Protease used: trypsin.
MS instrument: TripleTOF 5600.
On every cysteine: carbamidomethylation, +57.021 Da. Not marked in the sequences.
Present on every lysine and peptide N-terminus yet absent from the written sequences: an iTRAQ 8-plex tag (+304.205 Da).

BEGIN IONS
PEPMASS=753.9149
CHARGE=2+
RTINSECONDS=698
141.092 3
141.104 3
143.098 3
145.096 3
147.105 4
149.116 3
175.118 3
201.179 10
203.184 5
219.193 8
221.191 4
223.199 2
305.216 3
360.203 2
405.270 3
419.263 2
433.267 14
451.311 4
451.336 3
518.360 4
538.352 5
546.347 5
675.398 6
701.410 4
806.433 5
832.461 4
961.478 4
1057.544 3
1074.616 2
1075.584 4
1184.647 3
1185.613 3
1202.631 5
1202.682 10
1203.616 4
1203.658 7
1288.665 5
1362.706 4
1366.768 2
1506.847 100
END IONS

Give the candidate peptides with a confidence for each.
QIEMYSK
Match confidence: secure, 99%
Could also be: -

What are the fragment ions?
{"451.311": "y1+", "538.352": "y2+", "701.410": "y3+", "832.461": "y4+", "961.478": "y5+", "433.267": "b1+", "546.347": "b2+", "675.398": "b3+", "806.433": "b4+", "1057.544": "y6-NH3+", "405.270": "a1+", "518.360": "a2+"}